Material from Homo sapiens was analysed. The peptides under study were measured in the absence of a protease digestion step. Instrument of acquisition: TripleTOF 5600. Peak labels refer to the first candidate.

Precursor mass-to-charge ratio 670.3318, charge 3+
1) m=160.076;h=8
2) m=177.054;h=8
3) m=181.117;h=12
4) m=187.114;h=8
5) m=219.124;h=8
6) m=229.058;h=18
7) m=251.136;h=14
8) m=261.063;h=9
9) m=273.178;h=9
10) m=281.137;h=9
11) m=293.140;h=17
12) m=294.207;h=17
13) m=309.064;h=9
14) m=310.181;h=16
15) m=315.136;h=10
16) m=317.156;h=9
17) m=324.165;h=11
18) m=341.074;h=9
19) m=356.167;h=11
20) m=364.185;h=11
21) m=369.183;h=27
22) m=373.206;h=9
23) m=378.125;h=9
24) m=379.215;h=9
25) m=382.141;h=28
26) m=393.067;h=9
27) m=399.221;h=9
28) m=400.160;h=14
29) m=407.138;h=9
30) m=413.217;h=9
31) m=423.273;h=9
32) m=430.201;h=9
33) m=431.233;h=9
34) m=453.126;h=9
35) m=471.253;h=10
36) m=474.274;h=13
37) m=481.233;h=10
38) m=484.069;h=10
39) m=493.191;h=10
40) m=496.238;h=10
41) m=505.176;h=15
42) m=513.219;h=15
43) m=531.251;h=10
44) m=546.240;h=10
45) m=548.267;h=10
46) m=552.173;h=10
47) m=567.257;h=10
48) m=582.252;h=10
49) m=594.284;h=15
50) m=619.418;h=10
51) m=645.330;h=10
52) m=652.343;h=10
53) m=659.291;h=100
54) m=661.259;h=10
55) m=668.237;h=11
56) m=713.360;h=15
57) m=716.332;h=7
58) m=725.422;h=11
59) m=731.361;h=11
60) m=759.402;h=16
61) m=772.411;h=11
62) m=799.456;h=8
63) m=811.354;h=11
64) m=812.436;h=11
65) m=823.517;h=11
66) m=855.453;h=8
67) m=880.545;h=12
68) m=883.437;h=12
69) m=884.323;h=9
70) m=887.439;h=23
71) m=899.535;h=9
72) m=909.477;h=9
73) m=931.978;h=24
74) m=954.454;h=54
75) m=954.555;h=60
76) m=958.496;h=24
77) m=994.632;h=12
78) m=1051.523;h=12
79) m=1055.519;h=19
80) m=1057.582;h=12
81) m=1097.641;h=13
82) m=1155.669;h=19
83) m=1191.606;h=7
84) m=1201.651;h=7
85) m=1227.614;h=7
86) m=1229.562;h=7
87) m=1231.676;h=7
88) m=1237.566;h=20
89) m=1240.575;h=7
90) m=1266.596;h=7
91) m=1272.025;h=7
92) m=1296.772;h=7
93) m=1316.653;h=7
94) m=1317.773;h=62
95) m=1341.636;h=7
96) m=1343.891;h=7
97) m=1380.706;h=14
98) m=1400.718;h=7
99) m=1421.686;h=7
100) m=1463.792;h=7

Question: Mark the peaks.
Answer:
y4 546.240
y5 659.291
b7 725.422
y6 772.411
y7 887.439
b18^2 931.978
b10 954.454
y8 958.496
b11 1051.523
y9 1055.519
y11 1227.614
b13 1237.566
y12-H2O 1266.596
y13 1341.636
b15 1463.792

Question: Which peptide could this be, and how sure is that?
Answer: VPVPQFGGGDPADIIHDFQ 0.99

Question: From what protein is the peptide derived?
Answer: Integral membrane protein 2C (ITM2C, Q9NQX7), residues 131 to 149.

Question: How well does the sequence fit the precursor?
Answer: Referenced to the computed m/z of 670.3303, the error is +2.3 ppm.